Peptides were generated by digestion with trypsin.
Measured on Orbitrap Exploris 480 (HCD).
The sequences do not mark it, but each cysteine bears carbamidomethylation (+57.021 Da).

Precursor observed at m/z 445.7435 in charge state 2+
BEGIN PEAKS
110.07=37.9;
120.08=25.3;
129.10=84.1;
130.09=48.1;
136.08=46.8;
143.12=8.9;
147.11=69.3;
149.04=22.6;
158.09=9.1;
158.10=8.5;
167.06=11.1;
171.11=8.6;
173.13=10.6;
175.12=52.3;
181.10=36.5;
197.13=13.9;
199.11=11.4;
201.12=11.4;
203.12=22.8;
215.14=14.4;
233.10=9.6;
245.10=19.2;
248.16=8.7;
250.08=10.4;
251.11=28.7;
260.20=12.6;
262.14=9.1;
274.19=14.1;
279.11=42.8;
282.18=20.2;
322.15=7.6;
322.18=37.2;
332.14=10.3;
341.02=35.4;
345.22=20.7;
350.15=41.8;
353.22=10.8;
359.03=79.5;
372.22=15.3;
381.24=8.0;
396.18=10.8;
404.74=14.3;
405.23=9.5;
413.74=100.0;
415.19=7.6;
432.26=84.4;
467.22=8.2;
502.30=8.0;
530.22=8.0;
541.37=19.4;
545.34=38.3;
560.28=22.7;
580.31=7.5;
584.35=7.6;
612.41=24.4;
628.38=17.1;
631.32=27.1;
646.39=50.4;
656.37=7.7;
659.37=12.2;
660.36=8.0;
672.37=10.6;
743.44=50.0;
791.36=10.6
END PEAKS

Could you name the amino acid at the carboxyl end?
R, that is, arginine.

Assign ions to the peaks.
[(175.12, "y1 +R"), (345.22, "y3 +GL"), (432.26, "y4 +S"), (545.34, "y5 +I"), (646.39, "y6 +T"), (743.44, "y7 +P"), (372.22, "y7^2"), (245.10, "b2 +M[Oxidation]P"), (158.09, "y1-17"), (628.38, "y6-18"), (181.10, "b2-64"), (413.74, "precursor-64^2")]

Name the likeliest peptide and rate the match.
M[Oxidation]PTISGLR (99%)

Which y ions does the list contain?
y1, y3, y4, y5, y6 and y7.

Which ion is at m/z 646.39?
Ion y6 is the peak at m/z 646.39: the last 6 residues (TISGLR), charge 1+.